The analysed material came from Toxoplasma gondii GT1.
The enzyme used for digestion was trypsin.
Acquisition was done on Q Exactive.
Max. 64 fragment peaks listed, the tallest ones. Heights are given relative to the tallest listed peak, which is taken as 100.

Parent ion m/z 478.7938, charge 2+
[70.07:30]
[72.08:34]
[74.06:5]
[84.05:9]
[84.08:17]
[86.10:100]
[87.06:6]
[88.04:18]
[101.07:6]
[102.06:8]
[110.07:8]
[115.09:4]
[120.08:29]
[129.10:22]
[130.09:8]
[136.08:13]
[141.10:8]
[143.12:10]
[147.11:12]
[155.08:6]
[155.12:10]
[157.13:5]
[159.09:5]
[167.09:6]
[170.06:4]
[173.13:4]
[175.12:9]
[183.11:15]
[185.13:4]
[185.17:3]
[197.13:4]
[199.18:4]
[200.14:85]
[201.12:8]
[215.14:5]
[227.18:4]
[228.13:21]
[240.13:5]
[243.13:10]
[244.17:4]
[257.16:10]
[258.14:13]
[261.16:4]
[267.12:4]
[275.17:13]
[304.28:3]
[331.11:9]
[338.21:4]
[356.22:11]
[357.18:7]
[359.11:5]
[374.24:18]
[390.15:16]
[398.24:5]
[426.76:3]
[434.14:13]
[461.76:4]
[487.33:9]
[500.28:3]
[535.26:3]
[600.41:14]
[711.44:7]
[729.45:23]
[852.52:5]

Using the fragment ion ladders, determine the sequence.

The precursor sits at m/z 478.7938 with charge 2+, so the neutral mass is 955.573 Da.

y series, read from the C-terminus, beginning at water plus a proton (19.018):
y1 147.11: +128.09 = K
y2 275.17: +128.06 = Q
y3 374.24: +99.07 = V
y4 487.33: +113.09 = L/I
y5 600.41: +113.08 = L/I
y6 729.45: +129.04 = E
From the last y ion up to MH+: 227.13 = possibly A + R, or L/I + N, or Q + V (order not shown)

From a start of one proton (1.007), the b ions read from the N-terminal end:
b2 228.13: +227.12 = possibly A + R, or L/I + N, or Q + V (order not shown)
b3 357.18: +129.05 = E

That gives [227.12 Da]ELLVQK; these steps do not settle the rest. L = Leu or Ile.

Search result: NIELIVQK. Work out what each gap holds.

NI accounts for the 227.12 gap (calc. 227.127).
Its calculated mass is 955.570 Da, and the precursor gives 955.573.

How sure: confident
Identified fragments: y1 147.11 | y2 275.17 | y3 374.24 | y4 487.33 | y4++ 244.17 | y5 600.41 | y6 729.45 | b2 228.13 | b3 357.18 | y1-H2O 129.10 | y1-NH3 130.09 | y2-H2O 257.16 | y2-NH3 258.14 | y6-H2O 711.44 | a1 87.06 | a2 200.14 | internal LI-CO 199.18 | internal IE-CO 215.14 | internal LI 227.18 | internal IE 243.13 | internal IEL 356.22 | imm V 72.08 | imm E-H2O 84.05 | imm K-NH3 84.08 | imm L/I 86.10 | imm Q 101.07 | imm E 102.06